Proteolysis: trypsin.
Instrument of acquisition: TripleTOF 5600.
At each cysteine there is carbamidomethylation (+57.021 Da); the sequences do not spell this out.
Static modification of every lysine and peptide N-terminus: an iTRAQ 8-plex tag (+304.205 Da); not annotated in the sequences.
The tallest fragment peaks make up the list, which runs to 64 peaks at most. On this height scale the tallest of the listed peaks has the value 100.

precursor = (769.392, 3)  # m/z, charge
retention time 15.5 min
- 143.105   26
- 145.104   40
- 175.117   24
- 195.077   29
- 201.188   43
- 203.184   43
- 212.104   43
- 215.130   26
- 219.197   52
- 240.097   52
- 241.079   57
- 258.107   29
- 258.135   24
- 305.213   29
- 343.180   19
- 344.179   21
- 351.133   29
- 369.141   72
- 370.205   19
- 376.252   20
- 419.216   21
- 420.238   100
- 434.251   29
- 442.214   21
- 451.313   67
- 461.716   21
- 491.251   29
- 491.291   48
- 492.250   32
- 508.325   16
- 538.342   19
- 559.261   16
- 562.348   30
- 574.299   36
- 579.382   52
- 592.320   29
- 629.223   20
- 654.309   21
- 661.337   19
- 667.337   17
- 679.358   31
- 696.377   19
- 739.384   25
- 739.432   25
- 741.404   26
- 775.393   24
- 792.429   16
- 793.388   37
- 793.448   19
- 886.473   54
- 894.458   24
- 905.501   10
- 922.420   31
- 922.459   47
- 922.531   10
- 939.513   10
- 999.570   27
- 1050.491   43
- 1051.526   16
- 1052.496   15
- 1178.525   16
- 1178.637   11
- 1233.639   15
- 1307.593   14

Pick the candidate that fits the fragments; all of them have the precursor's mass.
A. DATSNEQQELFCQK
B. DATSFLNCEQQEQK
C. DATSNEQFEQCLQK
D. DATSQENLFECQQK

A: DATSNEQQELFCQK.

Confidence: 99%
Annotated peaks:
* 420.238 = b1
* 451.313 = y1
* 886.473 = y4
* 579.382 = y2
* 922.459 = b6
* 1050.491 = b7
* 793.388 = b5
* 679.358 = b4
* 562.348 = y2-NH3
* 305.213 = intact tag
* 592.320 = b3
* 999.570 = y5
* 775.393 = b5-H2O
* 370.205 = y3++
* 661.337 = b4-H2O
* 1307.593 = b9